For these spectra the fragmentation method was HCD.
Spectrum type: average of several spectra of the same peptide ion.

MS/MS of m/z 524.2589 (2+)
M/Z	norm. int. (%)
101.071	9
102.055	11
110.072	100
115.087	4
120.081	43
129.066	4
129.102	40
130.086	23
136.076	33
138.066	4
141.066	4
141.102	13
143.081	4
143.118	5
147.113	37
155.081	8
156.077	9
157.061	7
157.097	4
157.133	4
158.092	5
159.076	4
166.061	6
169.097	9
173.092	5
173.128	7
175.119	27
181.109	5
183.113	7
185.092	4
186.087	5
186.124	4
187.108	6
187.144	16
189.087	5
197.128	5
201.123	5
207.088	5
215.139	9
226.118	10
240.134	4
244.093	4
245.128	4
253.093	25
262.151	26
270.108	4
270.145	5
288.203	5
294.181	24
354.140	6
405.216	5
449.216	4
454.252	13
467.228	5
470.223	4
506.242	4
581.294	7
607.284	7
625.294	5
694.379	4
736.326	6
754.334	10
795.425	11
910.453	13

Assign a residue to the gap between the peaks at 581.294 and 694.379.
The interval measures 113.085 and matches leucine or isoleucine (L/I), residue mass 113.084.

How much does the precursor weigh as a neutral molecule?
Subtract 1.00728 from the m/z and multiply the result by 2: 1046.503 Da.

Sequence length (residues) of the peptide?
9 amino acid residues.

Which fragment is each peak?
| m/z | ion |
|---|---|
| 110.072 | immonium H |
| 120.081 | immonium F |
| 129.102 | y1-H2O+ |
| 147.113 | y1+ |
| 253.093 | b2+ |
| 294.181 | y2+ |
| 130.086 | y1-NH3+ |
| 187.144 | int(TL-CO) |
| 910.453 | y8+ |
| 795.425 | y7+ |
| 102.055 | immonium E |
| 754.334 | b7+ |
| 215.139 | int(TL) |
| 607.284 | b6-H2O+ |
| 581.294 | y5+ |
| 736.326 | b7-H2O+ |
| 354.140 | b3+ |
| 405.216 | y3-H2O+ |
| 467.228 | b4+ |
| 197.128 | int(TL-H2O) |
| 625.294 | b6+ |
| 141.066 | int(GT-H2O) |
| 694.379 | y6+ |
| 159.076 | int(GT) |
| 449.216 | b4-H2O+ |

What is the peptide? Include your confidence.
1. HN[Deamidated]TLGTEFK, 0.99

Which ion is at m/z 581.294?
m/z 581.294 is identified as y5+, representing the last 5 residues (GTEFK), charge 1+.

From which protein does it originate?
UTP--glucose-1-phosphate uridylyltransferase (galU, P0AEP3), residues 283 to 291.